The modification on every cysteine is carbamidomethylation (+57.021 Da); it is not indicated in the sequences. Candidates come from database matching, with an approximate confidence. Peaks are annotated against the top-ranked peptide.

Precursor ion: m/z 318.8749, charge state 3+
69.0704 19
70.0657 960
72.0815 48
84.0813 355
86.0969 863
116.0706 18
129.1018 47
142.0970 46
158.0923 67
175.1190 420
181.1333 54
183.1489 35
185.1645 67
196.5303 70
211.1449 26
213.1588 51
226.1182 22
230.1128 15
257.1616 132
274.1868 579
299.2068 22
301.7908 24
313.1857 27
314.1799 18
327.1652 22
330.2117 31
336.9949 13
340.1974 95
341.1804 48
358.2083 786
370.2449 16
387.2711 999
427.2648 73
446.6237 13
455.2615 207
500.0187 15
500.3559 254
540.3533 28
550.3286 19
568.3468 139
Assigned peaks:
m/z 70.0657: P immonium
m/z 72.0815: V immonium
m/z 84.0813: K-NH3 immonium
m/z 86.0969: L/I immonium
m/z 158.0923: y_1-NH3
m/z 175.1190: y_1
m/z 183.1489: internal PL-CO
m/z 185.1645: internal IV-CO
m/z 211.1449: internal PL
m/z 213.1588: internal IV
m/z 226.1182: internal GAP
m/z 230.1128: internal TGA
m/z 257.1616: y_2-NH3
m/z 274.1868: y_2
m/z 299.2068: y_5++
m/z 327.1652: internal TGAP
m/z 330.2117: a_4
m/z 340.1974: b_4-H2O
m/z 341.1804: b_4-NH3
m/z 358.2083: b_4
m/z 370.2449: y_3-NH3
m/z 387.2711: y_3
m/z 427.2648: a_5
m/z 455.2615: b_5
m/z 500.3559: y_4
m/z 540.3533: a_6
m/z 568.3468: b_6
Best candidate: KTGAPLIVR, probability 99%
Elemental formula: C43H79N13O11
Bonds covered: 5 of 8
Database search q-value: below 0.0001

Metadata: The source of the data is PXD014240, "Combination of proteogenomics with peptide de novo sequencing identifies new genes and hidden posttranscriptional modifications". Origin (species): Sordaria macrospora. The sample: strain: R19027 (wild type); genotype: wild type; genome: PRJNA391581; material: mycelium; time: 7 days; medium: BMM liquid medium; method: trypsin digestion, pH 8. The protein sample was treated with trypsin for digestion.